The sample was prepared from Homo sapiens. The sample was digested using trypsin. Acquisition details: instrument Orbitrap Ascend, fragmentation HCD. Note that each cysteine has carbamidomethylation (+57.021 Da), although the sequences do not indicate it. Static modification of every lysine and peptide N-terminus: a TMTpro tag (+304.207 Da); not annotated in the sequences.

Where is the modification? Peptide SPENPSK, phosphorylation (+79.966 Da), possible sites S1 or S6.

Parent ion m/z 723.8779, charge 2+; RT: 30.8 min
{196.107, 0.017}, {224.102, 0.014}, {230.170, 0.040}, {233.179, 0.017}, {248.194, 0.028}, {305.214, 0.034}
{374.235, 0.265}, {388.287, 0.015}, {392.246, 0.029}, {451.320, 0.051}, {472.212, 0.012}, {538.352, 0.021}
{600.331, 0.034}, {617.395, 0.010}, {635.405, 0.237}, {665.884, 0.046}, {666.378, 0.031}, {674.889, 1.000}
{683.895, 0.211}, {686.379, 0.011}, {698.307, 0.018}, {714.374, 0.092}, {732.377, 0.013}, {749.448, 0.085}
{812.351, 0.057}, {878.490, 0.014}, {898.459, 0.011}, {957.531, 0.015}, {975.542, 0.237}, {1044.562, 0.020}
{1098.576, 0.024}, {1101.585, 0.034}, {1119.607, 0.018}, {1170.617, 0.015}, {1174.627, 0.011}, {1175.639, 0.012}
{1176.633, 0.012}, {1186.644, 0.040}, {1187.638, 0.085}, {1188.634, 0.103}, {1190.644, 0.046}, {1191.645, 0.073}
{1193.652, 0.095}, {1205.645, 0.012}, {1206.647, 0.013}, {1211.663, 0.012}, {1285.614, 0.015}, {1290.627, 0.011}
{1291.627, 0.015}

The modification sits at S1, so the peptide is S(ph)PENPSK. Modification at S1 explains y3 at 635.405, y4 at 749.448 and y6 at 975.542; modification at S6 does not.

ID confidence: 99%
Labelled peaks:
305.214 → intact tag
451.320 → y1
472.212 → b1
538.352 → y2
600.331 → b3-H3PO4
617.395 → y3-H2O
635.405 → y3
674.889 → precursor-H3PO4++
698.307 → b3
714.374 → b4-H3PO4
749.448 → y4
812.351 → b4
878.490 → y5
898.459 → b6-H3PO4
957.531 → y6-H2O
975.542 → y6